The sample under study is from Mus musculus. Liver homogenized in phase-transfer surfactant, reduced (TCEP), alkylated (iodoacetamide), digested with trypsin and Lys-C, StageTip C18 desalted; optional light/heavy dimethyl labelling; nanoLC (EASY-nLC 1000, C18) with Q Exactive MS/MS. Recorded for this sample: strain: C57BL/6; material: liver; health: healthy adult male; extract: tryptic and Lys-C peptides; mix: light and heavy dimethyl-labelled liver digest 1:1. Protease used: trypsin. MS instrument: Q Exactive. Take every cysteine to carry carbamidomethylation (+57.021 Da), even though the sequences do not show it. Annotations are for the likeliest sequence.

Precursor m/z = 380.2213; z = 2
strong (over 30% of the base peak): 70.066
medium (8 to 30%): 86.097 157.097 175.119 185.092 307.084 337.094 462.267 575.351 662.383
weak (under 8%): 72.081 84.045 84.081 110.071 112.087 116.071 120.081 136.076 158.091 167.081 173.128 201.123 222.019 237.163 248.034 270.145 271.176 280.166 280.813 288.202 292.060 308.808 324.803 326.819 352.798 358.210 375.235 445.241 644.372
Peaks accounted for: 175.119 (y1) | 375.235 (y3) | 462.267 (y4) | 575.351 (y5) | 185.092 (b2) | 158.091 (y1-NH3) | 358.210 (y3-NH3) | 445.241 (y4-NH3) | 167.081 (b2-H2O) | 280.166 (b3-H2O) | 157.097 (a2) | 173.128 (int. LS-CO) | 201.123 (int. LS) | 70.066 (Imm-P) | 86.097 (Imm-L/I) | 112.087 (Imm-R-NH3)
Possible peptides:
1. SPLSLSR (prob. 65%)
2. PSLSLSR (prob. 30%)
Measured neutral mass: 758.428 Da